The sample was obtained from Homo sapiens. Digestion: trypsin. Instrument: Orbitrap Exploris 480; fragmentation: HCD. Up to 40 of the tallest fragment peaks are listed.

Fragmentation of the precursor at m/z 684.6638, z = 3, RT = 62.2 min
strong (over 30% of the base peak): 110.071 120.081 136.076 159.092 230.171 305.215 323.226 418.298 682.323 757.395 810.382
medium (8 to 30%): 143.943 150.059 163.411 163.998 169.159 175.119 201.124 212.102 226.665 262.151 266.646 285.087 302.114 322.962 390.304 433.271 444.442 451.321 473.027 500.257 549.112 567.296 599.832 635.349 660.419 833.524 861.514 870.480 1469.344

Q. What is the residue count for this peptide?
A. 15 residues in total.

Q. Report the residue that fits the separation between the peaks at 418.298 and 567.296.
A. A difference of 148.998 is observed; it matches cysteine (C) with methylthio (MMTS) blocking, residue mass 148.997.

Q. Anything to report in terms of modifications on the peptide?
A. Yes, specifically a TMTpro tag on the N-terminus and methylthio (MMTS) blocking on C2.

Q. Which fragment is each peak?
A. 175.119 -> y1 +R | 262.151 -> y2 +S | 500.257 -> y4 +TH | 757.395 -> y7 +GSL | 870.480 -> y8 +L | 418.298 -> b1 +[+304.2071]-I | 567.296 -> b2 +C[+45.9877] | 682.323 -> b3 +D | 810.382 -> b4 +Q | 390.304 -> a1 | 201.124 -> int(SL) | 302.114 -> int(WD) | 110.071 -> H immonium | 159.092 -> W immonium | 305.215 -> whole tag

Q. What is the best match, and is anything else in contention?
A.
* [+304.2071]-IC[+45.9877]DQWDALGSLTHSR (prob. 99%)